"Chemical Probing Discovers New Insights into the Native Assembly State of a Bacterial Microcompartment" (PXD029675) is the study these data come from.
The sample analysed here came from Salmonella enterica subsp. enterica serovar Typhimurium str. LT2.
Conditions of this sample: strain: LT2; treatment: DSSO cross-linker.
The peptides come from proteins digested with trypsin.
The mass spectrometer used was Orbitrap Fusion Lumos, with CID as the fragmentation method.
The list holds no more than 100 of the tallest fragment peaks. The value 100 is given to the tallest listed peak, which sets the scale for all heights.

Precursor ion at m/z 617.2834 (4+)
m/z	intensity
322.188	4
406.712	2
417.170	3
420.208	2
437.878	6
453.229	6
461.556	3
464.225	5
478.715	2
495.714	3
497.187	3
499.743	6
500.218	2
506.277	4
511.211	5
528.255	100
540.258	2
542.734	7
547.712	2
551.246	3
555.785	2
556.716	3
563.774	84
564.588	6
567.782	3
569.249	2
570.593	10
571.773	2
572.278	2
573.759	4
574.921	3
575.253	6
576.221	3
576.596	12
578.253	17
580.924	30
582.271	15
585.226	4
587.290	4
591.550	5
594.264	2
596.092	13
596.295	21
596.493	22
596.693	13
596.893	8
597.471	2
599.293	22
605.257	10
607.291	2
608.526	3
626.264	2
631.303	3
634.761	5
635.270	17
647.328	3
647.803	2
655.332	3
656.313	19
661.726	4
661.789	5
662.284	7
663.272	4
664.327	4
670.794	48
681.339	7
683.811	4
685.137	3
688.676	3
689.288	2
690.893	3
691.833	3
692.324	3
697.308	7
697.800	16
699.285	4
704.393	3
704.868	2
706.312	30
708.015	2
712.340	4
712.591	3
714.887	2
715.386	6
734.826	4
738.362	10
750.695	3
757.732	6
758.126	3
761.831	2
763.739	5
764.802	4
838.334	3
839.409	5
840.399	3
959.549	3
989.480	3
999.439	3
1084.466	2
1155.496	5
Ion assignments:
406.71  y7^2+
464.23  y8^2+
499.74  y9^2+
528.26  y10^2+
563.77  y11^2+
599.29  y12^2+
656.31  y13^2+
437.88  y13^3+
691.83  y14^2+
461.56  y14^3+
576.60  y17^3+
840.40  b7
1084.47  b9
542.73  b9^2+
1155.50  b10
578.25  b10^2+
635.27  b11^2+
670.79  b12^2+
706.31  b13^2+
734.83  b14^2+
647.80  y13-NH3^2+
569.25  b10-H2O^2+
626.26  b11-H2O^2+
661.79  b12-H2O^2+
662.28  b12-NH3^2+
697.31  b13-H2O^2+
697.80  b13-NH3^2+
761.83  b15-NH3^2+
First choice: LEMHIDTDEANAAGADNPHAFAR
Estimated confidence: 90%
Next best: n/a
Mods: none
Formula: C103H156N32O37S
Calculated monoisotopic mass: 2465.1030 Da
Explained intensity: 55%
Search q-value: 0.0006